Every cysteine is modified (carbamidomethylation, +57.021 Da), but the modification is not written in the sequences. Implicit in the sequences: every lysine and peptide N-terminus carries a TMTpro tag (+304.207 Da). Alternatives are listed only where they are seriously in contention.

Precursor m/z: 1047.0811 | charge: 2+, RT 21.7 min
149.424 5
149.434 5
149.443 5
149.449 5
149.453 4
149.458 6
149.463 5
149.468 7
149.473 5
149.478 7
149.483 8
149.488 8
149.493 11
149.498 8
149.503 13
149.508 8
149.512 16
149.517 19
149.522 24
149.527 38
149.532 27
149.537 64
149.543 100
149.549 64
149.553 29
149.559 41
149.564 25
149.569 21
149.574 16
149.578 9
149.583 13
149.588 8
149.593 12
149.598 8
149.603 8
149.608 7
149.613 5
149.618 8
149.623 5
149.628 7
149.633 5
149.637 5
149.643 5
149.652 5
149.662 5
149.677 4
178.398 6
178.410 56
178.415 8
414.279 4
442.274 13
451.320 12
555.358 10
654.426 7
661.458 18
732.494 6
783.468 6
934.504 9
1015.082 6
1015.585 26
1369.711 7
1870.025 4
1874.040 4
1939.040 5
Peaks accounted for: 451.320 y1 +K | 661.458 y3 +PL | 732.494 y4 +A | 442.274 b1 +H | 555.358 b2 +L | 654.426 b3 +V | 783.468 b4 +E | 414.279 a1 | 1015.082 prec-CH4SO 2+
Top candidate: HLVESTNEM[Oxidation]APLK
How sure: 90%
Theoretical neutral mass: 2092.1484 Da; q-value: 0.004; Stretches of unproven order: S5-M9, P11-L12

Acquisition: Species: Homo sapiens. The sample: strain: HCT116; material: cell lysate; extract: soluble fraction after 48-58 °C heat gradient; multiplexed treatments: water control, O-acetyl-ADP-ribose, ADP-ribose, nicotinamide, NAD, AMP (1 mM each). Digestion: trypsin. Tandem mass spectra were obtained on Orbitrap Fusion Lumos by means of HCD fragmentation.